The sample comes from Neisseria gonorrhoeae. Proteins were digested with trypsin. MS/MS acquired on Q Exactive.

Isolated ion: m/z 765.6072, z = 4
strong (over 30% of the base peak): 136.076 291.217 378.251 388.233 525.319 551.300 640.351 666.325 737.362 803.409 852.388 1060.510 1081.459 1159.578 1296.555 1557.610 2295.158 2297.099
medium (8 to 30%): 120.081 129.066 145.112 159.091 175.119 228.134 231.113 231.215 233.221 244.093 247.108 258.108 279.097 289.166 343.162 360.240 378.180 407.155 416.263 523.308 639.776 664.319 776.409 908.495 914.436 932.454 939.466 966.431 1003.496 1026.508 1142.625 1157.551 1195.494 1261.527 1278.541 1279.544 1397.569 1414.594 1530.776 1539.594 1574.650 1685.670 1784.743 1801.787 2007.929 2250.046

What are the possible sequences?
[+144.1021]-GSVYDADNDNTYDQVVVGAEYDFSK[+144.1021]
Assignment confidence: high
Other contenders: n/a

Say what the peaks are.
{"666.325": "b5", "525.319": "y3", "378.251": "y2", "1060.510": "y8", "291.217": "y1", "803.409": "y5", "136.076": "Y immonium", "640.351": "y4", "388.233": "b3", "852.388": "b7", "1296.555": "b11", "1159.578": "y9", "551.300": "b4", "1081.459": "b9", "737.362": "b6", "1557.610": "b13-NH3", "360.240": "a3", "1574.650": "b13", "1685.670": "b14-NH3", "932.454": "y6", "1195.494": "b10", "120.081": "F immonium", "244.093": "internal-DQ", "966.431": "b8", "1784.743": "b15-NH3", "279.097": "internal-YD", "1279.544": "b11-NH3", "1278.541": "b11-H2O", "289.166": "b2", "145.112": "tag ion", "1003.496": "y7", "407.155": "internal-YDQ", "1801.787": "b15", "228.134": "internal-QV", "914.436": "y6-H2O", "258.108": "internal-GAE", "129.066": "internal-GA", "343.162": "internal-DQV"}

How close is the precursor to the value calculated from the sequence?
The mass error is +2.4 ppm, as the calculated m/z is 765.6054.

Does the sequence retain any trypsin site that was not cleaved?
It has none.

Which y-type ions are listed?
y1, y2, y3, y4, y5, y6, y7, y8 and y9.

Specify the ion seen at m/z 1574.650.
The ion at m/z 1574.650 is b13, corresponding to the first 13 residues (GSVYDADNDNTYD), charge 1+.